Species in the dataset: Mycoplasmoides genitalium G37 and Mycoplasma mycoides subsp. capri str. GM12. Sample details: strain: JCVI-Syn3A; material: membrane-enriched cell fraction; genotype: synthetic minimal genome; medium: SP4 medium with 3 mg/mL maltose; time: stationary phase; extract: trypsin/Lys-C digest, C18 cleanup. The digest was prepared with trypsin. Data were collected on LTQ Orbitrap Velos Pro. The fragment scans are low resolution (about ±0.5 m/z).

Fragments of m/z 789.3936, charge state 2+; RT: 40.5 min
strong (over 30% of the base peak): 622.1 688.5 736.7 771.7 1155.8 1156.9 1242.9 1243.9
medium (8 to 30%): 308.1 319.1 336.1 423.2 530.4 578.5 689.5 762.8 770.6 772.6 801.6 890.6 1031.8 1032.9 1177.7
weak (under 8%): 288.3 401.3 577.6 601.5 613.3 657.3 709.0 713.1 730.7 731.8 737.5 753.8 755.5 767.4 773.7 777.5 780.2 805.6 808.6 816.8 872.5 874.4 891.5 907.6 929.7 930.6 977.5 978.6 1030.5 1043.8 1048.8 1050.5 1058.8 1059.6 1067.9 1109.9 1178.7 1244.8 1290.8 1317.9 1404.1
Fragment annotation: 288.3 is y(2) +LR, 530.4 is y(4) +EI, 601.5 is y(5) +A, 688.5 is y(6) +S, 801.6 is y(7) +I, 929.7 is y(8) +Q, 1058.8 is y(9) +E, 1155.8 is y(10) +P, 578.5 is y(10)++, 1242.9 is y(11) +S, 622.1 is y(11)++, 423.2 is b(3) +(+57.02)-DYS, 777.5 is b(6) +PEQ, 890.6 is b(7) +I, 977.5 is b(8) +S, 1177.7 is b(10) +AE, 1290.8 is b(11) +I, 872.5 is b(7)-H2O, 1030.5 is b(9)-H2O, 336.1 is y(6)-H2O++ or b(2), 689.5 is y(6) M+1, 891.5 is b(7) M+1, 978.6 is b(8) M+1, 1156.9 is y(10) M+1, 1178.7 is b(10) M+1, 1243.9 is y(11) M+1
Possible sequences:
1. (+57.02)-DYSPEQISAEILR	weak
2. D(+57.02)YSPEQISAEILR	very weak
Precursor neutral mass: 1576.773 Da